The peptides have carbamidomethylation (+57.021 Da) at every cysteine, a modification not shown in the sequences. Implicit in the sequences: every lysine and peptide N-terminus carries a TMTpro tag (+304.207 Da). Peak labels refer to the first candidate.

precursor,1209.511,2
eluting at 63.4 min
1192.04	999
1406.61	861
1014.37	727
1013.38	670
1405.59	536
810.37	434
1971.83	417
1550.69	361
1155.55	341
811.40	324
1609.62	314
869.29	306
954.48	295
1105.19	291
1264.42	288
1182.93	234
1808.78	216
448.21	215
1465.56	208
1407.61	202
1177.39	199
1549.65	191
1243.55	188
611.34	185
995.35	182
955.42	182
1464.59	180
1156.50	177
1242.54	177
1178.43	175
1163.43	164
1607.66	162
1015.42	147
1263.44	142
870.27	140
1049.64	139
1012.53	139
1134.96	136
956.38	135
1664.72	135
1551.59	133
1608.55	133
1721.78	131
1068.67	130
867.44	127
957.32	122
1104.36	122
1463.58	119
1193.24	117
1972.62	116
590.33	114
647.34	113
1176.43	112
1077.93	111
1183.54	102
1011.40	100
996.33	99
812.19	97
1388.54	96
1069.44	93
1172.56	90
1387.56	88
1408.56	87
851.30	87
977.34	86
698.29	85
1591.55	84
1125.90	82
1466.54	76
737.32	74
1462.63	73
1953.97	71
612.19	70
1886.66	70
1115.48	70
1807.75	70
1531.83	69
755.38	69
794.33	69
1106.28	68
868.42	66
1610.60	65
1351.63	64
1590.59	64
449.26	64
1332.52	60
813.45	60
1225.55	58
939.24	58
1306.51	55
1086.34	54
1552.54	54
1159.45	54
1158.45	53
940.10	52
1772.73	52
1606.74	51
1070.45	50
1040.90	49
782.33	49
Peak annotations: 448.21 is y7; 611.34 is y8; 698.29 is y9; 755.38 is y10; 869.29 is y12; 956.38 is y13; 1013.38 is y14; 1176.43 is y15; 1263.44 is y16; 1464.59 is y19; 1551.59 is y20; 590.33 is b5; 647.34 is b6; 810.37 is b7; 867.44 is b8; 954.48 is b9; 1011.40 is b10; 1155.55 is b12; 1242.54 is b13; 1405.59 is b14; 1462.63 is b15; 1549.65 is b16; 1606.74 is b17; 1807.75 is b20; 737.32 is y10-H2O; 794.33 is y11-H2O; 851.30 is y12-H2O; 995.35 is y14-H2O; 1158.45 is y15-H2O; 1332.52 is y17-H2O; 1590.59 is y21-H2O; 1225.55 is b13-NH3; 1387.56 is b14-H2O; 782.33 is a7; 449.26 is y7 isotope; 612.19 is y8 isotope; 868.42 is b8 isotope; 870.27 is y12 isotope; 955.42 is b9 isotope; 996.33 is y14-H2O isotope; 1156.50 is b12 isotope; 1552.54 is y20 isotope
Likeliest peptide: GGGGGGYGSGGSSYGSGGGSYGSGGGGG
Confidence: 0.99
PTMs: only the fixed ones; Molecular formula: C91[13C]7H141N29[15N]2O41; Calculated mass: 2417.0077 Da; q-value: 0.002; Organism: Homo sapiens; Neutral mass: 2417.007 Da; Termini: one end was not made by the enzyme

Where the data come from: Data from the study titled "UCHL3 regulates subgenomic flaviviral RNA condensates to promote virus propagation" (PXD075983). This one is from Homo sapiens. Experimental condition: strain: HEK293; material: streptavidin pulldown of cell lysate; extract: biotinylated proteins (BASU proximity labelling, streptavidin enrichment); mixed conditions: ZIKV sfRNA-BoxB or control RNA motif, Zika virus or mock infection. Protein digestion was performed with trypsin. Tandem mass spectra were obtained on Q Exactive HF by means of CID fragmentation. MS2 resolution: low (0.5 m/z tolerance).